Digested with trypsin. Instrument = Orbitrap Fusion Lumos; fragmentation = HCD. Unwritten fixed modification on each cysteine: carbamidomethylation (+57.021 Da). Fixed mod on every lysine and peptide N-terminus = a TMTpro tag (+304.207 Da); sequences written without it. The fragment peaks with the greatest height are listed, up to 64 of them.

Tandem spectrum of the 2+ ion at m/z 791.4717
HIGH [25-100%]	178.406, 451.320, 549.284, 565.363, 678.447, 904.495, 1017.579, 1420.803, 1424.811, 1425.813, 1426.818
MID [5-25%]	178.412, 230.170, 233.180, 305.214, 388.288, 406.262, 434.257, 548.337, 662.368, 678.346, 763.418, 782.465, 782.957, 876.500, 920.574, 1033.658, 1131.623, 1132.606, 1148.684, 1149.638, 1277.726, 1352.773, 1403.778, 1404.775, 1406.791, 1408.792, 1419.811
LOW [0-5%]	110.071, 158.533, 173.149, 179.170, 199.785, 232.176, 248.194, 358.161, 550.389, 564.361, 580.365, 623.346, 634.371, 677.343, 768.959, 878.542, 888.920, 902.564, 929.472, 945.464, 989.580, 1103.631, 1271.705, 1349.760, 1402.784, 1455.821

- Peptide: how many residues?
  It contains 8 residues.

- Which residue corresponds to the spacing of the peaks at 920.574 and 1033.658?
  Measured gap 113.084 versus residue mass 113.084: a match to leucine or isoleucine (L/I).

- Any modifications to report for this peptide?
  No.

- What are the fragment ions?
  y(1) +K 451.320, y(2) +N 565.363, y(3) +I 678.447, y(5) +EL 920.574, y(6) +L 1033.658, y(7) +D 1148.684, b(1) +E 434.257, b(2) +D 549.284, b(3) +L 662.368, b(5) +EL 904.495, b(6) +I 1017.579, b(7) +N 1131.623, y(2)-NH3 548.337, y(5)-H2O 902.564, a(1) 406.262, a(3) 634.371, a(5) 876.500, a(6) 989.580, a(7) 1103.631, parent-H2O^2+ 782.465, parent-NH3^2+ 782.957, int DLE 358.161, whole tag 305.214

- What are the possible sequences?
  1. EDLELINK (0.98)

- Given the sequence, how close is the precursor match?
  The expected m/z is 791.4708, making the error +1.1 ppm.

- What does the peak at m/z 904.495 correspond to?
  The peak at m/z 904.495 belongs to b(5), i.e. the first 5 residues (EDLEL), charge 1+.

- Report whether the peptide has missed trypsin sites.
  It has none.

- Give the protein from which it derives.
  Mevalonate kinase (MVK, Q03426), residues 180 to 187.